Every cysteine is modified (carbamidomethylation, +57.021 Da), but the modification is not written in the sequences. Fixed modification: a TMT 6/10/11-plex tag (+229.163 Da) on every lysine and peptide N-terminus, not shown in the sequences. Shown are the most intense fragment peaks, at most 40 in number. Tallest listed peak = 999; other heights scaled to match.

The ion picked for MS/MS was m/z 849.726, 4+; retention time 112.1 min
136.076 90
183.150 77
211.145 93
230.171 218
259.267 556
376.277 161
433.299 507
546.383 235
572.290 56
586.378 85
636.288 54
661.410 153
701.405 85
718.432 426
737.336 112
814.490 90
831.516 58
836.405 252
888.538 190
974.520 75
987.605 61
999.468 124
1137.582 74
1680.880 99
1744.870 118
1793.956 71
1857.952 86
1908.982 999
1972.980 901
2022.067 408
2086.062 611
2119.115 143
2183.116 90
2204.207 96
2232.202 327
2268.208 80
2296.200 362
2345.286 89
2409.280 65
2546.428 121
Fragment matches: immonium Y = 136.076, int. LP-CO = 183.150, int. LP = 211.145, cleaved tag = 230.171, y1 = 376.277, y2 = 433.299, y3 = 546.383, b4-CH4SO = 572.290, int. LDK = 586.378, b4 = 636.288, y4 = 661.410, y5-NH3 = 701.405, y5 = 718.432, b5 = 737.336, y6-NH3 = 814.490, y6 = 831.516, b6 = 836.405, y7 = 888.538, y8 = 987.605, b7 = 999.468, b11-CH4SO = 1680.880, b11 = 1744.870, b12-CH4SO = 1793.956, b12 = 1857.952, b13-CH4SO = 1908.982, b13 = 1972.980, b14-CH4SO = 2022.067, b14 = 2086.062, b15-CH4SO = 2119.115, b15 = 2183.116, b16-CH4SO = 2232.202, a16 = 2268.208, b16 = 2296.200, b17-CH4SO = 2345.286, b17 = 2409.280
Potential peptides:
#1 M(+15.99)SGDTVYCLDKLDLPLIVGIGDIGK - 99%
Modified residues: oxidation on M1
Formula: C143[13C]12H258N31[15N]3O45S2
Explained intensity: 89%
Bonds covered: 18 of 24
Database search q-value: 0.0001
Measured neutral mass: 3394.875 Da

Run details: The sample was sourced from Bacillus subtilis PY79. Experimental condition: strain: PY79; material: mature spores; extract: high pH reversed-phase peptide fraction; fraction: 5. Cleavage enzyme: trypsin. Data acquired on Orbitrap Fusion.